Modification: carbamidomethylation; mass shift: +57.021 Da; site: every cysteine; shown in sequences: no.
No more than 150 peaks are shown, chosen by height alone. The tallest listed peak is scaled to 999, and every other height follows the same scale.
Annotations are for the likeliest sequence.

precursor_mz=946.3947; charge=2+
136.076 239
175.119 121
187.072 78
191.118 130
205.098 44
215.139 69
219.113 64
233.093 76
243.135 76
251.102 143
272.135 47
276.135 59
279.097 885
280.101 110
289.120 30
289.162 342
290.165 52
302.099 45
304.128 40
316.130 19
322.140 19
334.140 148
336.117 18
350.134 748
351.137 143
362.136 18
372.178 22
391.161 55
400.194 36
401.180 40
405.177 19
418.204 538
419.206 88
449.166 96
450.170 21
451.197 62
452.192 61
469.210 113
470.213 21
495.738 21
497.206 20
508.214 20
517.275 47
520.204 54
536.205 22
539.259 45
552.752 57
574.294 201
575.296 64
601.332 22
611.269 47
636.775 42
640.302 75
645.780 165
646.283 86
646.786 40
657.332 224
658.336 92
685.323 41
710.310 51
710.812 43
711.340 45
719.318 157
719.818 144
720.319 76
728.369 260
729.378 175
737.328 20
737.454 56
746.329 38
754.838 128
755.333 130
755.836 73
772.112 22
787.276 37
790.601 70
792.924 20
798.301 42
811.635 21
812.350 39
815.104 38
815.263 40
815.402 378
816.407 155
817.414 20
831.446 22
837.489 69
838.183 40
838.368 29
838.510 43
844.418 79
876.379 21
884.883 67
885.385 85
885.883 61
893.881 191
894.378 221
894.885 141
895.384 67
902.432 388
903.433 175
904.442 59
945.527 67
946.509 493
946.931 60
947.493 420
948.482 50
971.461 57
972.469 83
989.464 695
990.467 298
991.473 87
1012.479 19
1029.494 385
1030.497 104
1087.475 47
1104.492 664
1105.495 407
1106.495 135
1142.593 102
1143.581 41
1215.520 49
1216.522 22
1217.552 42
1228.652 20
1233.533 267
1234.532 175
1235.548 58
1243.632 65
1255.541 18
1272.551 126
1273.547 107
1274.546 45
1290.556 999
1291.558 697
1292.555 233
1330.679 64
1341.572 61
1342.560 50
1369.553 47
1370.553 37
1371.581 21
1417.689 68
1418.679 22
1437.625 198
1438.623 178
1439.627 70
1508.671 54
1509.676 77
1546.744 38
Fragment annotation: no ion series assigned
Ranking: none found
Neutral mass: 1890.775 Da

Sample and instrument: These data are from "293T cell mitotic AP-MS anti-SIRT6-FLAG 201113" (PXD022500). Sample species: Homo sapiens. The sample: strain: HEK293T; material: cells; treatment: paclitaxel (mitotic arrest); time: mitosis; medium: DMEM with 10% fetal bovine serum; extract: anti-FLAG immunoprecipitation, in-gel digest. The sample was digested using trypsin. MS2 spectra: HCD, acquired on Q Exactive HF.